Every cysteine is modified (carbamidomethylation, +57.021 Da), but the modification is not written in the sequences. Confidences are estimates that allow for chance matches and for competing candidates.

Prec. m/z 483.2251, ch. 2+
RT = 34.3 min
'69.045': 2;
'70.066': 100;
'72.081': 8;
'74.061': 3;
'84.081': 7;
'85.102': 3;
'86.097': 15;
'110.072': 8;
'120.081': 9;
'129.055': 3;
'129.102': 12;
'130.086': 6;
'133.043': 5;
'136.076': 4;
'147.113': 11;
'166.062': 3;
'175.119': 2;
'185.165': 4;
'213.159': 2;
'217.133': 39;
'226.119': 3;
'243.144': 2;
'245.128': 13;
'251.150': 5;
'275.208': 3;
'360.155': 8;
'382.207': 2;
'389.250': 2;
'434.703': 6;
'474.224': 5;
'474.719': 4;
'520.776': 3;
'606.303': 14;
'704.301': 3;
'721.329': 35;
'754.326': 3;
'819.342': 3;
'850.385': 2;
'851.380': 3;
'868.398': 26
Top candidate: PFDGCNKK
P(correct): 90%
Modified residues: only the fixed ones | Precursor mass error: -8.3 ppm | Backbone bonds with an ion: 6 of 7 | From protein: Transcriptional repressor protein YY1 (YY1, P25490) | Organism: Homo sapiens | Observed mass: 964.436 Da | Stretches of unproven order: G4-C5
Interpreted peaks: 147.11 [y1] | 275.21 [y2] | 389.25 [y3] | 606.30 [y5] | 721.33 [y6] | 868.40 [y7] | 434.70 [y7²⁺] | 245.13 [b2] | 360.16 [b3] | 819.34 [b7] | 129.10 [y1-H2O] | 130.09 [y1-NH3] | 704.30 [y6-NH3] | 850.39 [y7-H2O] | 217.13 [a2] | 474.22 [parent-H2O²⁺] | 474.72 [parent-NH3²⁺] | 243.14 [NK internal] | 70.07 [imm. P] | 84.08 [imm. K-NH3] | 120.08 [imm. F] | 133.04 [imm. C(cam)]

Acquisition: Origin (species): Homo sapiens. Sample details: strain: U2OS; extract: His10-SUMO-2 conjugate purification (denaturing). Fragmentation: HCD.